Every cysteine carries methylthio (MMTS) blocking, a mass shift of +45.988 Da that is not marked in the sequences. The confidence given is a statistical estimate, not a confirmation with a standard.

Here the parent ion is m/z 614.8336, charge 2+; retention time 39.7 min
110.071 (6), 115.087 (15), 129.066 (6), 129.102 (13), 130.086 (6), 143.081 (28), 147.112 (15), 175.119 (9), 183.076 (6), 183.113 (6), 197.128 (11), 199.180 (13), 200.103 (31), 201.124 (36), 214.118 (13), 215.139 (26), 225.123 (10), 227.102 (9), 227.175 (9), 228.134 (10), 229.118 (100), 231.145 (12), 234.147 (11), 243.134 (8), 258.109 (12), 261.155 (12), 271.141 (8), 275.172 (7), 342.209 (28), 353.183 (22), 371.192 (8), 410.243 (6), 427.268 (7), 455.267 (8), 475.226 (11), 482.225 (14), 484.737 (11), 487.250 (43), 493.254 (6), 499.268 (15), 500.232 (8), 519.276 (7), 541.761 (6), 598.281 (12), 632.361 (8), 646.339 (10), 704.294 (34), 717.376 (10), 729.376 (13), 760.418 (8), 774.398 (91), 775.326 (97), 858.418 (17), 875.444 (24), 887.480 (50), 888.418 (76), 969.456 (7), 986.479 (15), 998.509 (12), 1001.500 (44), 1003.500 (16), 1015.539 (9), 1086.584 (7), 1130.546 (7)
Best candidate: AAAQLGAEELQK (high)
Modified residues: none
Molecular formula: C52H89N15O19
Precursor mass error: +5.5 ppm
Bonds covered: 8 of 11
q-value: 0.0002
Protein: Golgin subfamily A member 2 (Golga2, Q62839)
Residues: 329-340
Precursor neutral mass: 1227.653 Da
Residues the ladder does not order: E8-L10
Fragment ions: 115.087 a2, 129.102 y1-H2O, 130.086 y1-NH3, 143.081 b2, 147.112 y1, 214.118 b3, 258.109 GAE internal, 271.141 AAQ internal, 275.172 y2, 353.183 ELQ-H2O internal, 371.192 ELQ internal, 499.268 y9-H2O^2, 500.232 EELQ internal, 646.339 y5, 717.376 y6, 774.398 y7, 887.480 y8, 998.509 y9-NH3, 1015.539 y9, 1086.584 y10
Probable co-eluting peptide: LNQDQLDAVSK, 2+, precursor 615.82. Ions: 228.134 b2, 519.276 y5, 632.361 y6, 760.418 y7, 875.444 y8, 1003.500 y9

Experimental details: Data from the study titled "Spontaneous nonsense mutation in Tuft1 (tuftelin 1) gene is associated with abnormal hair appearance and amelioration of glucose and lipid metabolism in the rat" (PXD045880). Sample: Rattus norvegicus. The sample: strain: BXH6 recombinant inbred; material: liver; genotype: Tuft1 nonsense mutant. Digestion enzyme: trypsin. Data were collected with HCD fragmentation on Orbitrap Exploris 480.